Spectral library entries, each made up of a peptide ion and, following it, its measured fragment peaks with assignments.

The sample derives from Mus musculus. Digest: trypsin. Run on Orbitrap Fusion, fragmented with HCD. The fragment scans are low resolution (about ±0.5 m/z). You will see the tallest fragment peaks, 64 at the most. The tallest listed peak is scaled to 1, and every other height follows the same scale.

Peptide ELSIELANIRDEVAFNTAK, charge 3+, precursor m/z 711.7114
129.2: 0.14 y1-H2O
130.0: 0.06
136.1: 0.14
147.1: 0.09 y1
173.2: 0.20
197.3: 0.11
201.2: 0.10 y2-NH3
215.1: 0.60 a2
217.1: 0.09 y4++
225.1: 0.09 b2-H2O
240.1: 0.14
243.1: 0.16 b2
312.1: 0.22 b3-H2O
318.1: 0.22
319.2: 0.14
330.1: 0.11 b3
379.2: 0.12
397.2: 0.10
407.2: 0.08
425.2: 0.10 b4-H2O
431.2: 0.18
432.3: 0.06
433.2: 0.08 y4
471.4: 0.05
544.3: 0.09 a5
545.3: 0.06
554.2: 0.06 b5-H2O
563.3: 0.05 y5-NH3
575.9: 0.05 y10++
580.3: 0.06 y5
603.7: 0.05
651.2: 0.08 y6
657.4: 0.12 a6
658.4: 0.12
689.4: 0.14 y12++
690.3: 0.06
702.6: 0.09
724.8: 0.27 y13++
725.4: 0.16
781.6: 0.64 y14++
835.7: 0.06
837.0: 0.16 y15-H2O++
837.9: 0.07
846.0: 1.00 y15++
846.9: 0.13
879.4: 0.06 y8
902.6: 0.27 y16++
903.5: 0.11
941.6: 0.14
942.5: 0.10
946.1: 0.94 y17++
946.9: 0.22
1003.5: 0.04
1016.6: 0.03
1040.2: 0.03
1062.5: 0.03
1077.9: 0.03
1104.5: 0.08
1105.7: 0.07
1111.6: 0.03
1205.7: 0.06
1206.8: 0.06
1258.6: 0.03
1372.7: 0.03
Certainty: 0.99

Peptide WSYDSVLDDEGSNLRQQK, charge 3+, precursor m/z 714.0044
129.1: 0.49 y1-H2O
130.2: 0.51
136.0: 0.50 Y immonium
147.1: 0.37 y1
159.0: 0.98 W immonium
173.2: 0.38
201.1: 0.32
229.2: 0.27
244.1: 0.26
246.2: 0.23 a2
257.1: 0.30 y2-H2O
274.1: 0.31 b2
301.2: 0.16
312.2: 0.15
348.1: 0.14
371.2: 0.14
386.2: 0.13 y3-NH3
397.0: 0.14
412.1: 0.13
419.1: 0.18 b3-H2O
424.3: 0.14
437.3: 0.13 b3 or y7++
465.9: 0.17 y8++
481.8: 0.13
530.4: 0.22 y9++ or y14+++
542.4: 0.18 y4-NH3
551.3: 0.20
571.2: 0.18
587.5: 0.19
594.2: 0.25
614.7: 0.30
615.5: 0.25
645.6: 0.34 y11++
652.5: 0.21
689.8: 0.27
698.8: 0.21
701.9: 0.88 y12++
710.4: 0.33
751.5: 0.28 y13++
794.9: 0.43 y14++
814.6: 0.27
848.2: 0.31
852.5: 0.66 y15++
863.9: 0.31
873.5: 0.25 y7
874.7: 0.24
927.5: 0.21
930.6: 0.26 y8
934.1: 0.95 y16++
935.1: 0.29
964.4: 0.30
977.5: 1.00 y17++
1014.0: 0.16
1028.4: 0.14
1043.6: 0.14
1051.2: 0.15
1059.5: 0.20 y9
1078.7: 0.15
1122.4: 0.12
1174.5: 0.22 y10
1175.7: 0.19 y10 13C
1289.6: 0.22 y11
1290.6: 0.12 y11 13C
1403.7: 0.14
Certainty: 0.99

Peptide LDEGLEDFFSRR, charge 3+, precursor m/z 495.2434
129.0: 0.05
143.1: 0.05
157.1: 0.06 y1-H2O
173.1: 0.04
175.1: 0.13 y1
183.1: 0.12
201.2: 0.27 a2
217.1: 0.05
227.0: 0.04
229.1: 0.18 b2
243.2: 0.03
245.1: 0.07
300.1: 0.03
302.1: 0.07
356.7: 0.35 y5++
358.0: 0.03
364.2: 0.03
399.1: 0.03
401.2: 0.07 y3-NH3
414.3: 0.12 y6++
477.9: 0.04
478.7: 0.12 y7++
535.3: 0.11 y8++
548.3: 0.06 y4-NH3
549.3: 0.04
554.8: 0.04 y9-H2O++
563.9: 0.54 y9++
565.0: 0.03
619.4: 0.21 y10-H2O++
628.4: 0.84 y10++
629.3: 0.06
676.8: 0.10 y11-H2O++
685.9: 1.00 y11++
686.8: 0.11
712.3: 0.06 y5
719.4: 0.02
728.3: 0.02
743.4: 0.02
746.4: 0.02
765.1: 0.02
802.3: 0.01
810.3: 0.05 y6-NH3
811.3: 0.02 y6-NH3 13C
827.3: 0.02 y6
828.3: 0.01 y6 13C
840.3: 0.01
938.4: 0.01
939.4: 0.06 y7-NH3
940.3: 0.02 y7-NH3 13C
952.4: 0.02
970.4: 0.01
1081.5: 0.02
1109.6: 0.02 y9-NH3
1110.5: 0.01 y9-NH3 13C
1197.4: 0.01
1214.6: 0.02
Certainty: 0.99

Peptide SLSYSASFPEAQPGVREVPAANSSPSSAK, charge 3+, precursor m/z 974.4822
129.2: 0.07 y1-H2O
130.1: 0.06
136.1: 0.12 Y immonium
147.0: 0.05 y1
159.1: 0.06
173.1: 0.12 a2
201.2: 0.08
216.0: 0.09
223.2: 0.06
270.1: 0.09 b3-H2O
287.2: 0.07 y3-H2O
288.1: 0.14 b3
310.2: 0.04
320.0: 0.07
343.1: 0.05
391.2: 0.07
415.3: 0.07
433.1: 0.08 b4-H2O
451.1: 0.05 b4
457.1: 0.07
460.1: 0.05
489.3: 0.08 y5
503.8: 0.04
520.2: 0.07 b5-H2O
555.2: 0.04
573.2: 0.09
576.3: 0.05 y6
590.7: 0.07
783.0: 0.06
827.4: 0.09 y17++
841.3: 0.07
863.6: 0.08
867.5: 0.05
881.0: 0.14
885.0: 0.05
922.8: 0.09
942.0: 0.12
969.0: 0.06
991.6: 0.09 y20++
1016.4: 0.08 y11
1017.4: 0.08
1040.1: 1.00 y21++
1040.9: 0.29
1061.6: 0.09
1063.5: 0.13
1113.5: 0.38 y22++
1114.5: 0.12
1157.2: 0.49 y23++
1158.2: 0.14
1192.7: 0.28 y24++
1193.6: 0.10
1208.9: 0.10
1230.9: 0.06
1236.3: 0.36 y25++
1242.3: 0.08
1246.6: 0.06
1281.8: 0.06
1314.8: 0.05
1317.8: 0.11 y26++
1320.9: 0.12
1321.6: 0.10
1361.7: 0.07
1364.8: 0.07
1466.0: 0.04
Certainty: 0.99

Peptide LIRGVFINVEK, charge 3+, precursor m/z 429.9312
120.2: 0.25 F immonium
123.1: 0.24
129.1: 0.55 y1-H2O
130.0: 0.35
147.1: 0.39 y1
186.2: 0.31
202.1: 0.46
228.2: 0.23
256.3: 0.72
258.1: 0.44
276.1: 0.42 y2
284.5: 0.33
329.8: 0.67
340.9: 0.21
359.0: 0.28
360.0: 0.21
375.2: 0.29 y3
384.5: 0.17
411.2: 0.59
412.2: 0.31
472.2: 0.20 y4-NH3
489.2: 0.62 y4
511.3: 0.48
516.3: 0.43
526.4: 0.18
539.3: 0.55 b5
540.2: 0.17 b5 13C
587.8: 0.16 y10++
602.3: 0.34 y5
658.4: 0.41
659.4: 0.13
660.3: 0.12
686.4: 1.00 b6
687.4: 0.36 b6 13C
744.6: 0.05
749.4: 0.10 y6
750.2: 0.05 y6 13C
759.3: 0.07
771.5: 0.09 a7
799.5: 0.14 b7
800.5: 0.09 b7 13C
801.4: 0.04
828.4: 0.02
854.5: 0.02
871.4: 0.04
899.6: 0.03
913.5: 0.05 b8
914.6: 0.03 b8 13C
915.4: 0.04
968.7: 0.03
969.6: 0.01
1000.5: 0.02
1012.6: 0.03 b9
1026.5: 0.01
1028.7: 0.04
Certainty: 0.99